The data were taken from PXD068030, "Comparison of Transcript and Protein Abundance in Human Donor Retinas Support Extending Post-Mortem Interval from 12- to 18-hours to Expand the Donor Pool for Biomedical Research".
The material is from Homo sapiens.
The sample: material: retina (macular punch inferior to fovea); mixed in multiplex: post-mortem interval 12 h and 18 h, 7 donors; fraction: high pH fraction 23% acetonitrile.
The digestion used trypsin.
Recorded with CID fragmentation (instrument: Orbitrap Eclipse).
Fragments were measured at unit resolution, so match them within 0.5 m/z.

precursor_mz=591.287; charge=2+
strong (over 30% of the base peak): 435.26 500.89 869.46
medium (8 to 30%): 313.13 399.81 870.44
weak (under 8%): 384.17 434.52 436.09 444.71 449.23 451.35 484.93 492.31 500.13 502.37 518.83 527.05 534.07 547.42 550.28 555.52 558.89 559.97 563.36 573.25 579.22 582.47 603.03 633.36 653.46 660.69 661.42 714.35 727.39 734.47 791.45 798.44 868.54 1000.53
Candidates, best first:
1. [+304.2071]-YMGAAAMY - 99%
Elemental formula: C47[13C]7H81N9[15N]2O14S2
Cleavages seen: 4 of 7
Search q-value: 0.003
Protein: Prostaglandin E synthase 2 (PTGES2, Q9H7Z7)
Position in protein: 280-287
Precursor neutral mass: 1180.559 Da
Termini: one end was not made by the enzyme
Order taken from the database: Y1-A4
Peak assignments: 313.13 -> y2+ | 384.17 -> y3+ | 727.39 -> b4+ | 798.44 -> b5+ | 869.46 -> b6+ | 1000.53 -> b7+ | 582.47 -> precursor-H2O++ | 870.44 -> b6+ 13C